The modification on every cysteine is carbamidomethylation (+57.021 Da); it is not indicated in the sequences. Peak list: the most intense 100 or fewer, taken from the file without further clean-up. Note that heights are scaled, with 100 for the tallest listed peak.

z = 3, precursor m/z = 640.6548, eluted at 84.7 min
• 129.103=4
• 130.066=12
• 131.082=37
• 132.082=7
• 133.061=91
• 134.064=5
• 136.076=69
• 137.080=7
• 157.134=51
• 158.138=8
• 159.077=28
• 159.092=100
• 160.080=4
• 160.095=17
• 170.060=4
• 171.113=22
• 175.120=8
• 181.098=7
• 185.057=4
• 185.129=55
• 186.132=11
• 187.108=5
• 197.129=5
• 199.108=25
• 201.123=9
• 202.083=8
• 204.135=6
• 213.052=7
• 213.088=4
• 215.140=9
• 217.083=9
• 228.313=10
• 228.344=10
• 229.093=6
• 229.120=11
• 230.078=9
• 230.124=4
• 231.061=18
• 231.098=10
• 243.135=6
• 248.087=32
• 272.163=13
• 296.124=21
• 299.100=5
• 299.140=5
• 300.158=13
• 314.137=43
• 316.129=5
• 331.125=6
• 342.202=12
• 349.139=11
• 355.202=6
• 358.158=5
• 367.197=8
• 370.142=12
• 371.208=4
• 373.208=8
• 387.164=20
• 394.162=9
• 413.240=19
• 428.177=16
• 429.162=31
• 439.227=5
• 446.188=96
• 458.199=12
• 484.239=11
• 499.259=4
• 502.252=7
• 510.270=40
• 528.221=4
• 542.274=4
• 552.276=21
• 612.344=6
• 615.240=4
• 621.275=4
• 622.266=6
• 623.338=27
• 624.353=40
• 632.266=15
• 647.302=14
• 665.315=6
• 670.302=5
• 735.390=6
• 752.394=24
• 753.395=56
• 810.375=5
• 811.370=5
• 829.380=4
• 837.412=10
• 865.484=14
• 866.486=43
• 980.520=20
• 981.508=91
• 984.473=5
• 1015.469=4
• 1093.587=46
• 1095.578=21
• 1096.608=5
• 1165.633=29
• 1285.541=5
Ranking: {"AIWQLEQDVDVAGGAYGK": "confident"}
Modified residues: none | Theoretical neutral mass: 1918.9425 Da | Intensity explained: 22% | Bond coverage: 9 of 17 | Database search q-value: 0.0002 | Precursor neutral mass: 1918.943 Da
Annotated peaks:
- 204.135: y2
- 367.197: y3
- 552.276: y6
- 837.412: y9
- 185.129: b2
- 371.208: b3
- 499.259: b4
- 612.344: b5
- 984.473: b8
- 129.103: y1-H2O
- 187.108: y2-NH3
- 157.134: a2
- 136.076: imm Y
- 159.092: imm W
- 137.080: imm Y iso1
- 158.138: a2 iso1
- 160.095: imm W iso1
- 186.132: b2 iso1
Another precursor seems to contribute: LALDLEIATYR/2 at m/z 639.36, with y1 175.120, b4 413.240, y3 439.227, y4 510.270, y6 752.394, y9 1093.587

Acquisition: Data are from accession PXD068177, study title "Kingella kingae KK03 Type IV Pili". The sample under study is from Kingella kingae PYKK081. Proteomic identification of proteins in purified type IV pili from wild-type Kingella kingae strain KK03, used to find the minor pilins that make up the pilus. A single pilus preparation was analysed; the rest of the study used genetics, adherence, motility and transformation assays. Experimental condition: strain: KK03; genotype: wild type; material: purified type IV pili; medium: chocolate agar. Proteolysis was carried out with trypsin. Instrument used: Orbitrap Exploris 480.